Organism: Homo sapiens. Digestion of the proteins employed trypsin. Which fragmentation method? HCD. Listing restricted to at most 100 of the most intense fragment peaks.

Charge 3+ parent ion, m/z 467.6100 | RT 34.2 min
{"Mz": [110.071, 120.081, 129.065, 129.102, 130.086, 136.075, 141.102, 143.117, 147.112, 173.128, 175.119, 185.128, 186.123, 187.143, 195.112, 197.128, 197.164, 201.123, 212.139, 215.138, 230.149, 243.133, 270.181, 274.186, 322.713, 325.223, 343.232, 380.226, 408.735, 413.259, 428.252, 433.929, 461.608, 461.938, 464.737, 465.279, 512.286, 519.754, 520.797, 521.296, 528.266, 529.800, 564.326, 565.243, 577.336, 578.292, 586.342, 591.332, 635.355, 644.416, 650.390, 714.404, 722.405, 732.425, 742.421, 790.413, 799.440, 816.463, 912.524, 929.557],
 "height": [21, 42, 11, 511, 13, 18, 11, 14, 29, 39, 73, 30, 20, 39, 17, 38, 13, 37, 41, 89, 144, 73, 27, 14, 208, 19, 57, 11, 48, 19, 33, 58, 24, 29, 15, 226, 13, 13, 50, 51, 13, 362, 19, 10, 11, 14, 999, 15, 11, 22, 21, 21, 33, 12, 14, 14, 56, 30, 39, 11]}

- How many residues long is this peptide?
  12 residues in total.

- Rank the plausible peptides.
  1) TKIEIGDTIRVR - 0.99

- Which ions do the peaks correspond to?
  586.342 y10^2, 529.800 y9^2, 465.279 y8^2, 322.713 y5^2, 230.149 b2, 215.138 TI internal, 175.119 y1, 243.133 IE internal, 433.929 y11^3, 343.232 b3, 799.440 y7-NH3, 521.296 y9-H2O^2 13C, 520.797 y9-H2O^2, 408.735 y7^2, 212.139 b2-H2O, 187.143 TI-CO internal, 912.524 y8-NH3, 197.128 TI-H2O internal, 816.463 y7, 461.938 precursor-NH3^3, 461.608 precursor-H2O^3, 644.416 y5, 650.390 y11^2, 325.223 b3-H2O, 564.326 b10^2, 413.259 y3-NH3, 274.186 y2, 742.421 y6-NH3, 929.557 y8, 577.336 y10-H2O^2, 380.226 y6^2